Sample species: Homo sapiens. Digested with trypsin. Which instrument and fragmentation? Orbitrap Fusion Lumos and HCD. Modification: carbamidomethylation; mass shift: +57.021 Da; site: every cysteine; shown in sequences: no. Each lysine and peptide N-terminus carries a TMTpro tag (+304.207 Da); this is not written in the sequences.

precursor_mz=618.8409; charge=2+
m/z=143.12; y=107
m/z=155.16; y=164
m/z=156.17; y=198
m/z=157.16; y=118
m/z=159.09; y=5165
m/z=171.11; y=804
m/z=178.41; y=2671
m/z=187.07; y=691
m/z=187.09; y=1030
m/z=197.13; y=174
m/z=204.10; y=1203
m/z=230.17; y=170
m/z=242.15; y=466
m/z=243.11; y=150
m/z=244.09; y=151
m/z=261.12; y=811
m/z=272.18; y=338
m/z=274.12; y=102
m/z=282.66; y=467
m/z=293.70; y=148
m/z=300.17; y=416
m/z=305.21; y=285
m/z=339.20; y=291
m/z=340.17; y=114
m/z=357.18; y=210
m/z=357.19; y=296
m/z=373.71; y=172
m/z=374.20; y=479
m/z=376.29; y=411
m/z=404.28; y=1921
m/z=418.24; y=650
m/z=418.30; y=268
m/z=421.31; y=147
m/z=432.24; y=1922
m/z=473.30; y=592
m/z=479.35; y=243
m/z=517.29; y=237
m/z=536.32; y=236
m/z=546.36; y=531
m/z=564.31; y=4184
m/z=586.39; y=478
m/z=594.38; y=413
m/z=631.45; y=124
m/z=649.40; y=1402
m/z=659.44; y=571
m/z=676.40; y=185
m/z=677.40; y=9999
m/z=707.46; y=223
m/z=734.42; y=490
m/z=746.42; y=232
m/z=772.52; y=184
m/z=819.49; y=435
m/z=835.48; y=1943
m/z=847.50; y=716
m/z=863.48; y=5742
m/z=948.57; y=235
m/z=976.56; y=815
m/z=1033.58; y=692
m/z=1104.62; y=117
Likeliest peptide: VCLWLGAN - 0.99
Modified residues: only the fixed ones | Precursor mass error: +1.2 ppm | Source protein: Prefoldin subunit 3 (VBP1, P61758) | Neutral mass: 1235.667 Da | Termini: one end was not made by the enzyme | Order taken from the database: none
What each peak is: 677.40 [b3], 863.48 [b4], 159.09 [imm(W)], 564.31 [b2], 835.48 [a4], 404.28 [b1], 649.40 [a3], 204.10 [y2], 976.56 [b5], 261.12 [y3], 171.11 [int(LG)], 1033.58 [b6], 187.07 [y2-NH3], 374.20 [y4], 242.15 [int(LGA)], 300.17 [int(LW)], 376.29 [a1], 272.18 [int(LW-CO)], 357.19 [int(WLG)], 305.21 [whole tag], 536.32 [a2], 948.57 [a5], 357.18 [y4-NH3], 244.09 [y3-NH3], 243.11 [y3-H2O], 1104.62 [b7], 143.12 [int(LG-CO)], 274.12 [int(CL)]